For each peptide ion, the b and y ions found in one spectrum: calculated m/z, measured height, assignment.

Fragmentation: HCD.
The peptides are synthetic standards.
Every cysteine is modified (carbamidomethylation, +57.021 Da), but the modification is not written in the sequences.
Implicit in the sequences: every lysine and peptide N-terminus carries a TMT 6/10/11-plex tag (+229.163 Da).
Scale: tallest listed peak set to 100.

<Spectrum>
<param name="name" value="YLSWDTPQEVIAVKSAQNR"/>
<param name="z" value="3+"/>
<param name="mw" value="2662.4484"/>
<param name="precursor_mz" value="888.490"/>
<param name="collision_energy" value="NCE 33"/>
<mzs>175.119 289.162 393.234 417.220 466.777 488.258 506.318 516.312 551.830 575.290 593.350 608.372 657.906 722.428 779.429 786.457 834.983 885.507 894.456 932.547 943.021 995.504 1031.616 1036.060 1045.090 1079.576 1088.606 1102.653 1136.118 1215.737 1220.615 1245.176 1314.806 1349.657 1443.848 1448.726 1561.810 1571.907 1668.959 1770.007 1885.034</mzs>
<intensities>19 4 55 4 5 8 34 4 15 17 40 10 11 6 13 4 32 28 100 20 5 71 22 5 4 9 2 42 6 35 7 5 17 11 14 6 3 6 22 4 3</intensities>
<label>"y1" "y2" "b1" "y3" "y6^2" "y4" "b2" "y7^2" "y8^2" "y5" "b3" "y9^2" "y10^2" "y11^2" "b4" "y12^2" "y13^2" "y14^2" "b5" "y6" "y15^2" "b6" "y7" "y16^2" "b14^2" "y17^2" "b15^2" "y8" "y18^2" "y9" "b8" "b18^2" "y10" "b9" "y11" "b10" "b11" "y12" "y13" "y14" "y15"</label>
</Spectrum>

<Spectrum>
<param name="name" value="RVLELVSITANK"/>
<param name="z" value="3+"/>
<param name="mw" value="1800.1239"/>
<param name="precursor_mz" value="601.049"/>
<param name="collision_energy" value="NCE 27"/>
<mzs>281.182 331.705 364.237 376.276 388.247 420.779 470.313 490.319 513.829 561.356 570.371 620.895 656.414 662.403 713.435 775.488 840.550 862.520 939.619 1026.651 1139.735</mzs>
<intensities>3 17 10 26 5 6 40 59 58 100 83 96 43 94 17 11 4 19 9 11 7</intensities>
<label>"y3^2" "y4^2" "b4^2" "y1" "y5^2" "b5^2" "b6^2" "y2" "b7^2" "y3" "b8^2" "b9^2" "b10^2" "y4" "b11^2" "y5" "b5" "y6" "b6" "b7" "b8"</label>
</Spectrum>

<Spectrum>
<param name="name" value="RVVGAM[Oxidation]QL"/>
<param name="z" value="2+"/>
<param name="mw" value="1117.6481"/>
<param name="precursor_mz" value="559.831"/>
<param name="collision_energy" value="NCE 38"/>
<mzs>260.160 321.218 356.737 386.271 407.196 430.255 494.284 584.408 641.430 712.467 859.502</mzs>
<intensities>41 23 62 38 13 100 74 21 31 90 33</intensities>
<label>"y2" "b4^2" "b5^2" "b1" "y3" "b6^2" "b7^2" "b3" "b4" "b5" "b6"</label>
</Spectrum>

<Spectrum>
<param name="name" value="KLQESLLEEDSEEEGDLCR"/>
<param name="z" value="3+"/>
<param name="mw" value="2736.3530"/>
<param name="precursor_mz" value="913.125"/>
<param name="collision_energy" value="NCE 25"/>
<mzs>448.234 479.310 522.826 579.368 620.282 635.910 700.432 749.325 764.953 822.466 865.982 930.504 995.025 1059.546 1094.442 1145.571 1209.469 1338.511 1467.554</mzs>
<intensities>43 29 29 71 29 86 86 14 57 100 29 43 29 57 57 57 29 29 29</intensities>
<label>"y3" "b4^2" "b5^2" "b6^2" "y5" "b7^2" "b8^2" "y6" "b9^2" "b10^2" "b11^2" "b12^2" "b13^2" "b14^2" "y9" "b16^2" "y10" "y11" "y12"</label>
</Spectrum>

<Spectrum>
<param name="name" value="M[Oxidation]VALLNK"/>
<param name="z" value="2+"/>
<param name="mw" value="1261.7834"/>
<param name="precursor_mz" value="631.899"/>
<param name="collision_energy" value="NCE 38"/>
<mzs>376.276 377.206 476.274 490.319 547.311 603.403 660.395 716.487 773.479 787.524 886.592</mzs>
<intensities>82 55 18 96 31 100 20 53 10 78 47</intensities>
<label>"y1" "b1" "b2" "y2" "b3" "y3" "b4" "y4" "b5" "y5" "y6"</label>
</Spectrum>

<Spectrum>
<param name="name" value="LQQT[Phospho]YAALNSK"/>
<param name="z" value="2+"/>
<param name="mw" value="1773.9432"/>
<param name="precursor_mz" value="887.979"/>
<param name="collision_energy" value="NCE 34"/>
<mzs>343.254 376.276 463.308 471.313 577.351 599.371 690.435 761.472 832.509 995.572 1014.486 1085.523 1198.607</mzs>
<intensities>100 96 64 94 74 62 50 66 56 76 10 5 6</intensities>
<label>"b1" "y1" "y2" "b2" "y3" "b3" "y4" "y5" "y6" "y7" "b6" "b7" "b8"</label>
</Spectrum>

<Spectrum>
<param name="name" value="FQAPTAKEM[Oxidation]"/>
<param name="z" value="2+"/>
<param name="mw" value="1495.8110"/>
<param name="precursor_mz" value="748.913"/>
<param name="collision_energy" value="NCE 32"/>
<mzs>166.053 377.239 461.249 505.297 576.334 601.869 666.390 673.387 723.391 774.435 845.472 921.491 992.528 1120.587</mzs>
<intensities>2 67 3 96 100 42 65 4 5 15 18 40 16 9</intensities>
<label>"y1" "b1" "y6^2" "b2" "b3" "b7^2" "b8^2" "b4" "y4" "b5" "b6" "y6" "y7" "y8"</label>
</Spectrum>